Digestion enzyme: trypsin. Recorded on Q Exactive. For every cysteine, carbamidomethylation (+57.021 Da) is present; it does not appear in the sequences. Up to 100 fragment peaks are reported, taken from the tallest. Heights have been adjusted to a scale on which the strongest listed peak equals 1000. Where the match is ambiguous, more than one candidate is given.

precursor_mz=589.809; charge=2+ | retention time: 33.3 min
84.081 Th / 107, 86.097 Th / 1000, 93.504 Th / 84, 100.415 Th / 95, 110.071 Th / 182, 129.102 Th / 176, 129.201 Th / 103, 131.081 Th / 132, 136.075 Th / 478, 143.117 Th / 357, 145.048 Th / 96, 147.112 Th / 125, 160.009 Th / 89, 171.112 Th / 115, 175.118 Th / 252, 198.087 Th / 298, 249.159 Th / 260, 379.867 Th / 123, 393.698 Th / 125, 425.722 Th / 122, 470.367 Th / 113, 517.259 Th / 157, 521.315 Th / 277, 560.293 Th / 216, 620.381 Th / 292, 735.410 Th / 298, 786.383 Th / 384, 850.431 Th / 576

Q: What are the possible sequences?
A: GTGIDDVAFKR
Reliability: confident, 99%

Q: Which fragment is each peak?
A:
84.081: imm K-NH3
86.097: imm L/I
131.081: a2
143.117: internal GI-CO
171.112: internal GI
175.118: y1
198.087: b3-H2O
425.722: y7^2
521.315: y4
620.381: y5
735.410: y6
850.431: y7